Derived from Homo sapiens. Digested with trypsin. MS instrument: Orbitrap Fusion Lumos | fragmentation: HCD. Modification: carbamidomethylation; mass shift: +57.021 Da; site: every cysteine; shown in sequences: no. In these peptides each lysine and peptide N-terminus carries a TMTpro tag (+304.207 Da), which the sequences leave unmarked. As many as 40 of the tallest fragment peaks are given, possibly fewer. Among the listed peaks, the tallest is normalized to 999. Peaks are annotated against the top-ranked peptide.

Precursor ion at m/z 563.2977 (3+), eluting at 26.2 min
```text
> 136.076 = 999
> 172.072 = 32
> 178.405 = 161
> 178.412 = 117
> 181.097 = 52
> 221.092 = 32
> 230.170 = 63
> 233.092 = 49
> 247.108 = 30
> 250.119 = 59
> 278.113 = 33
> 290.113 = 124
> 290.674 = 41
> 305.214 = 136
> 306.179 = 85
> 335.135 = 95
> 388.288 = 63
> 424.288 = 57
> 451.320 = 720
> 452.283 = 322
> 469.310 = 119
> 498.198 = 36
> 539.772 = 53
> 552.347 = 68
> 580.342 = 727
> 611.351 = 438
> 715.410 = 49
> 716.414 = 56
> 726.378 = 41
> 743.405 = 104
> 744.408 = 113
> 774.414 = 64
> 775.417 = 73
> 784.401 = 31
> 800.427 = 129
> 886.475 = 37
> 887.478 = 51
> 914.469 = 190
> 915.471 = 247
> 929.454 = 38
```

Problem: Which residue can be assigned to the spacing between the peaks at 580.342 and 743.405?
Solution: It works out to 163.063, which fits tyrosine (Y) (residue mass 163.063).

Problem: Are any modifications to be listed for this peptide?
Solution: None.

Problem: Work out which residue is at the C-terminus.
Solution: K, that is, lysine.

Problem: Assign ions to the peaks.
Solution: 136.076: Imm-Y, 172.072: int. GN, 221.092: int. YG, 250.119: int. NY-CO, 278.113: int. NY, 305.214: intact tag, 306.179: y2++, 335.135: int. YGN, 424.288: a1, 451.320: y1, 452.283: b1, 498.198: int. YGNY, 552.347: a2, 580.342: b2, 611.351: y2, 715.410: a3, 726.378: b3-NH3, 743.405: b3, 774.414: y3, 800.427: b4, 886.475: a5, 914.469: b5

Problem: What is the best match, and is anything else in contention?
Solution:
* FQYGNYCK | almost certain, 99%

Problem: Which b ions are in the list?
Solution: b1, b2, b3, b4 and b5.

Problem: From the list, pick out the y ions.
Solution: y1, y2 and y3.

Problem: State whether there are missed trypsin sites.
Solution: It has none.